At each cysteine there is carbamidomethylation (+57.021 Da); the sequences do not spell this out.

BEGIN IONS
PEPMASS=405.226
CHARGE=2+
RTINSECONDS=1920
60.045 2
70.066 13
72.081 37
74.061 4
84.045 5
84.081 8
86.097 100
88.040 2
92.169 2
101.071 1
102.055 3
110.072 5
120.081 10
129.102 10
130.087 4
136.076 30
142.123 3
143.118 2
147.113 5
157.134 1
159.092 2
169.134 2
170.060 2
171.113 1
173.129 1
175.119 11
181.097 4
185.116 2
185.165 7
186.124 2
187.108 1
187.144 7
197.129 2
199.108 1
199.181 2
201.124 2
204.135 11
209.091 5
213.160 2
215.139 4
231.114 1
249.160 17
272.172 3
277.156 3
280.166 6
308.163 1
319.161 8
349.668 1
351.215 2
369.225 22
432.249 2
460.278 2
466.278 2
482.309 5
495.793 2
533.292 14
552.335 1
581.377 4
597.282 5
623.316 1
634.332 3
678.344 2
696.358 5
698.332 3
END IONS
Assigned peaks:
147.113  y1 +K
204.135  y2 +G
319.161  y3 +D
432.249  y4 +L
533.292  y5 +T
696.358  y6 +Y
277.156  b2 +LY
129.102  y1-H2O
130.087  y1-NH3
186.124  y2-H2O
187.108  y2-NH3
678.344  y6-H2O
249.160  a2
187.144  internal TL-CO
197.129  internal TL-H2O
215.139  internal TL
74.061  immonium T
84.081  immonium K-NH3
86.097  immonium L/I
88.040  immonium D
136.076  immonium Y
Possible sequences: {"LYTLDGK": "99%"}
Modified residues: none; Chemical formula: C37H60N8O12; Calculated monoisotopic mass: 808.4331 Da; Observed mass: 808.437 Da

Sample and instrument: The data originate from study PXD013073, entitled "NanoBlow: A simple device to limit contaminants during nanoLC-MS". Sampled organism(s): Mus musculus. Conditions of this sample: material: brain tryptic digest; dose: 100 ng peptide injected. The protein sample was treated with trypsin for digestion. For these measurements the instrument was Q Exactive and fragmentation was done by HCD.